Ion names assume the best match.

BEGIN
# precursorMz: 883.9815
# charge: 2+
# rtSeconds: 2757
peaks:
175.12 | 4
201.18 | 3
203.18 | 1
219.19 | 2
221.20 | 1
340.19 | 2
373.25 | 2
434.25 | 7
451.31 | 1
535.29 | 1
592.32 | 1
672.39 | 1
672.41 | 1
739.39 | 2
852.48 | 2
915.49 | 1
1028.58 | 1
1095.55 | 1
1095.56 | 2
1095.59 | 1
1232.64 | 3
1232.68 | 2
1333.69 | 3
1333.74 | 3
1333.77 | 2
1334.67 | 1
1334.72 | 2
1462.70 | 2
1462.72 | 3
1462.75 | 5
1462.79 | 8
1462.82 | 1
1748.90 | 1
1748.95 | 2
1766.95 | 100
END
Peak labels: y1 at 175.12 | y3 at 373.25 | y6 at 672.41 | y8 at 915.49 | y9 at 1028.58 | y11 at 1232.68 | y12 at 1333.69 | b1 at 434.25 | b3 at 592.32 | b4 at 739.39 | b5 at 852.48 | b7 at 1095.56 | parent at 1766.95
Best candidate: [iTRAQ8plex]-ETGFLNEVAEVVR
Estimated confidence: firm, 99%
Molecular formula: C71[13C]7H127N20[15N]O25
Explained intensity: 72%
Backbone bonds with an ion: 8 of 12
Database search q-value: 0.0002
Measured neutral mass: 1765.948 Da

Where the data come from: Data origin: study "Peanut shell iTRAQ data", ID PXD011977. Source organism: Arachis hypogaea. Conditions of this sample: run type: fraction series; material: shell; extract: high-pH reversed-phase peptide fraction; itraq channels: mixed treatment conditions. Cleavage enzyme: trypsin. The instrument in this experiment was TripleTOF 5600.